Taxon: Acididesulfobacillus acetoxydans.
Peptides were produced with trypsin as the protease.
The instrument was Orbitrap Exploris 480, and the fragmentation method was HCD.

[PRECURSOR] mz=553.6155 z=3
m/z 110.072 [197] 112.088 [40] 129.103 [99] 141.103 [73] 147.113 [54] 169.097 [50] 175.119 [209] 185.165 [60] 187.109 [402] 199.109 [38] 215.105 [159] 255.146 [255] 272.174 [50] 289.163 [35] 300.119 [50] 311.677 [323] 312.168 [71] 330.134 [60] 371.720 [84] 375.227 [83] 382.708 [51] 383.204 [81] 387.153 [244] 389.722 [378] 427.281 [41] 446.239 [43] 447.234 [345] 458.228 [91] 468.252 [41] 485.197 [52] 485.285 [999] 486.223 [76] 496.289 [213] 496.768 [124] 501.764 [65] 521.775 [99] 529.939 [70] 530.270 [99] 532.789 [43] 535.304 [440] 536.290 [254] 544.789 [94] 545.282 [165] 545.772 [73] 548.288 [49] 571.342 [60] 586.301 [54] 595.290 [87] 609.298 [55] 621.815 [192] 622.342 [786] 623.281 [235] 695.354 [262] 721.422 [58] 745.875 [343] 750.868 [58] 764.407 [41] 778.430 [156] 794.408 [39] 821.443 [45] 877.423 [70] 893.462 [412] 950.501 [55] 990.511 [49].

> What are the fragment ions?
y1 = 175.119, y6^2 = 371.720, y9^2 = 521.775, y10^2 = 586.301, y11^2 = 621.815, y12^2 = 695.354, y13^2 = 745.875, y14^2 = 794.408, y14^3 = 529.939, b2 = 169.097, y4-NH3 = 571.342, a2 = 141.103, imm(R-NH3) = 112.088, y14^3 iso1 = 530.270

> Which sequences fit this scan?
APTFAENGEPGKERR
Est. probability: 99%
Probably co-isolated: DVDGVHPVNR (2+), giving b2 = 215.105, y2 = 289.163, b3 = 330.134, b4 = 387.153, y4 = 485.285, b5 = 486.223, y5 = 622.342, b6 = 623.281, y7 = 778.430, y8 = 893.462